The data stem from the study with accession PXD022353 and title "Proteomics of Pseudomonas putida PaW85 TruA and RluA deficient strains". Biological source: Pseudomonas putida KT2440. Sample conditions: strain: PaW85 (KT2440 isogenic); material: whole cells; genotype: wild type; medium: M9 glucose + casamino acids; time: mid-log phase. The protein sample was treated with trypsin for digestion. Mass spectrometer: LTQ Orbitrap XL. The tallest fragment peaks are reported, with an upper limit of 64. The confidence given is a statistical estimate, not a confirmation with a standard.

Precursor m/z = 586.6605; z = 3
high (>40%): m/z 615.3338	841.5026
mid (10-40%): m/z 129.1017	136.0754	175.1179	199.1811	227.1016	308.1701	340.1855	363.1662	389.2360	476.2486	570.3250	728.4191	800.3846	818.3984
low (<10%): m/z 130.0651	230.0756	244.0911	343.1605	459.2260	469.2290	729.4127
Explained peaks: 129.1017 is y1-H2O, 136.0754 is imm(Y), 227.1016 is int. PE, 230.0756 is int. ND, 308.1701 is y5(2+), 340.1855 is int. LPE, 343.1605 is int. LND, 363.1662 is b3, 389.2360 is y3, 459.2260 is b4-NH3, 469.2290 is int. PELE, 476.2486 is b4, 615.3338 is y5, 728.4191 is y6, 800.3846 is b7-H2O, 818.3984 is b7, 841.5026 is y7
Proposed sequence: QYAILNDVLLPELEK (confidence 99%)
Calculated mass: 1756.9611 Da | Precursor error: -0.8 ppm | Matched intensity: 86% | Bond coverage: 7 of 14 | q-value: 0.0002 | Organism: Pseudomonas putida | Residues the ladder does not order: Q1-A3, L5-D7, P11-E12, L13-K15